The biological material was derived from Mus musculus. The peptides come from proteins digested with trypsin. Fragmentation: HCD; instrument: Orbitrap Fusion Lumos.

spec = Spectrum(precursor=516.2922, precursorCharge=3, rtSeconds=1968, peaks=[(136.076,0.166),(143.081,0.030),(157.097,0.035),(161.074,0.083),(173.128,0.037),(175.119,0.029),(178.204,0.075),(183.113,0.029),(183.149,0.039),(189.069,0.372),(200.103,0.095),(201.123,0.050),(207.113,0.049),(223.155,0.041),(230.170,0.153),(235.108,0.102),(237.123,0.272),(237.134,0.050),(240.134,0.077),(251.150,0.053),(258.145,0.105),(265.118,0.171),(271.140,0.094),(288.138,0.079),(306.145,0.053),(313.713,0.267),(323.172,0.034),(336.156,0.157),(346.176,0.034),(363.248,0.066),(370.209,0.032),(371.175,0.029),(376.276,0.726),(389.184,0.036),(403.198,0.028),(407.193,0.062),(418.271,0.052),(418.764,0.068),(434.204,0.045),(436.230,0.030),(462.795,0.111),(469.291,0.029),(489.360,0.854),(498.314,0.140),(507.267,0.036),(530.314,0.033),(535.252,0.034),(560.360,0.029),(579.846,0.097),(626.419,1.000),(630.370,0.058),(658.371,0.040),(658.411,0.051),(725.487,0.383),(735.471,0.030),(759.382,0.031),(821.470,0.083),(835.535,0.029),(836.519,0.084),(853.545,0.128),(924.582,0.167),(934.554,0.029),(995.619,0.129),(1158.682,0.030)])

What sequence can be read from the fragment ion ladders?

Converting the precursor at m/z 516.2922 (3+) to neutral mass gives 1545.855 Da.

y ions in order from the C-terminus, measured from water plus a proton (19.018):
y1 376.276: +357.258 = K(+229.16)
y2 489.360: +113.084 = L/I
y3 626.419: +137.059 = H
y4 725.487: +99.068 = V
y5 853.545: +128.058 = Q
y6 924.582: +71.037 = A
y7 995.619: +71.037 = A
y8 1158.682: +163.063 = Y
The whole peptide (MH+) lies 388.18 above the last y ion, matching an unread stretch

The b ladder begins at 1.007 (a proton) and is read from the N-terminus:
b2 189.069: +188.062 = perhaps G + M, or S + T (order unknown)
b3 288.138: +99.069 = V
b4 389.184: +101.046 = T

Together the steps give [gap 188.062]VTYAAQVHLK[TMT6plex], with each open stretch written as its mass. Any L could be I.

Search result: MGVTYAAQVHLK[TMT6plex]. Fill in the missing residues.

188.062 = MG (calculated 188.062)
Total: 1545.854 Da calculated, 1545.855 Da from the precursor.

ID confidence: 0.99
Interpreted peaks:
376.28: y1
489.36: y2
626.42: y3
313.71: y3²⁺
725.49: y4
363.25: y4²⁺
853.55: y5
924.58: y6
462.80: y6²⁺
995.62: y7
498.31: y7²⁺
1158.68: y8
579.85: y8²⁺
630.37: y9²⁺
189.07: b2
288.14: b3
389.18: b4
836.52: y5-NH3
418.76: y5-NH3²⁺
371.18: b4-H2O
161.07: a2
143.08: internal AA
157.10: internal GV
173.13: internal VT-CO
183.11: internal VT-H2O
200.10: internal AQ
201.12: internal VT
207.11: internal YA-CO
223.16: internal HL-CO
235.11: internal YA
237.12: internal TY-CO
237.13: internal VH
240.13: internal GVT-H2O
251.15: internal HL
258.15: internal GVT
265.12: internal TY
271.14: internal AAQ
306.15: internal YAA
336.16: internal TYA
370.21: internal AAQV
407.19: internal TYAA
434.20: internal YAAQ
436.23: internal AQVH
136.08: imm(Y)
230.17: tag ion